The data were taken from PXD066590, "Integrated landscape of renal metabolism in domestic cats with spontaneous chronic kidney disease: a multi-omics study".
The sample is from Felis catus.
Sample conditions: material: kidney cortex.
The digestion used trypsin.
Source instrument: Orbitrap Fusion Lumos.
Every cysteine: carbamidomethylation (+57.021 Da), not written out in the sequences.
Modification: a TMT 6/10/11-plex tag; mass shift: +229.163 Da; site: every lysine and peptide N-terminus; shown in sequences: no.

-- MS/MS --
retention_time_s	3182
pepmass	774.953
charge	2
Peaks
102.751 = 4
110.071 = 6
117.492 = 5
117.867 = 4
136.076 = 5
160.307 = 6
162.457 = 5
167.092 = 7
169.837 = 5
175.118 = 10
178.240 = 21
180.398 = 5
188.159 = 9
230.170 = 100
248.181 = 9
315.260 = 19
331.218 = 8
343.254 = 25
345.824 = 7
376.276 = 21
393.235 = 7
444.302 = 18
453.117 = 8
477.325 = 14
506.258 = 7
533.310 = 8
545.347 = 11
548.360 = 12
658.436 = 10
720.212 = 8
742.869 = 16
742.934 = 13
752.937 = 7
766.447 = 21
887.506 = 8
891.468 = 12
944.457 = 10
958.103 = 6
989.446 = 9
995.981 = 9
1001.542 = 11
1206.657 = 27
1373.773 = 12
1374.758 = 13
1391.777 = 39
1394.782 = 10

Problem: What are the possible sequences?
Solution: ITTLDNNATK
Chance of being right: 0.99
Also possible: none

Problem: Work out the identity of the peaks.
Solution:
mz,ion
230.170,intact tag
315.260,a1
343.254,b1
376.276,y1
444.302,b2
477.325,y2
545.347,b3
548.360,y3
658.436,b4
766.447,parent-NH3 2+
887.506,b6
891.468,y6
1001.542,b7
1206.657,y9